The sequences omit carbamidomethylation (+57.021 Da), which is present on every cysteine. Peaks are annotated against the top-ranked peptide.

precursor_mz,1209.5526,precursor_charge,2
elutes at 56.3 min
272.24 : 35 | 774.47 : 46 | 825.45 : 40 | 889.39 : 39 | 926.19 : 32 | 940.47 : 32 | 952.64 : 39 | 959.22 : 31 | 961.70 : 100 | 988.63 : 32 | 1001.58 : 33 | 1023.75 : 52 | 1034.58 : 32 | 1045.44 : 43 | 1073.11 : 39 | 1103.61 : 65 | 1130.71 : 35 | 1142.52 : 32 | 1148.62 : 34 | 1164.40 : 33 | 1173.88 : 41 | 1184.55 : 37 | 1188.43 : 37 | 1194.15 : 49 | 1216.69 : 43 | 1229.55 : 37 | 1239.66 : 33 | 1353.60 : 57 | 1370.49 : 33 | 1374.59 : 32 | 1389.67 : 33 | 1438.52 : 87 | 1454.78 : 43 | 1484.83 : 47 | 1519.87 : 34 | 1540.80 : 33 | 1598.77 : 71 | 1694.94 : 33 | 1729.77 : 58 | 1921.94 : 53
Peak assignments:
825.45,y7
940.47,y8 +D
1103.61,y9 +Y
1216.69,y10 +I
1353.60,y11 +H
1454.78,y12 +T
1598.77,y14 +GS
1729.77,y15 +M
1023.75,y19^2+
1073.11,y20^2+ +V
1184.55,b13-H2O
Putative peptide: TATVGGAMMGSTHIYDMTTVMSR [90%]
Calculated mass: 2417.0848 Da
Precursor mass error: +2.4 ppm
Share of listed intensity explained: 31%
Backbone bonds with an ion: 10 of 22
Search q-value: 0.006
Neutral mass: 2417.091 Da
Order not shown by the fragments: T1-T3, G5-M8, G10-S11, M17-R23

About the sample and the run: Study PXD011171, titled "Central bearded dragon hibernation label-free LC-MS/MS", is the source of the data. Derived from Pogona vitticeps. Tissue homogenized in RIPA buffer with protease inhibitors, trypsin digestion, nanoLC C18 60 min gradient, Orbitrap Fusion Lumos positive DDA, HCD with ion-trap MS2, label-free quantification, Mascot search. Digest: trypsin. Mass spectrometer used: Orbitrap Fusion Lumos. The fragment scans are low resolution (about ±0.5 m/z).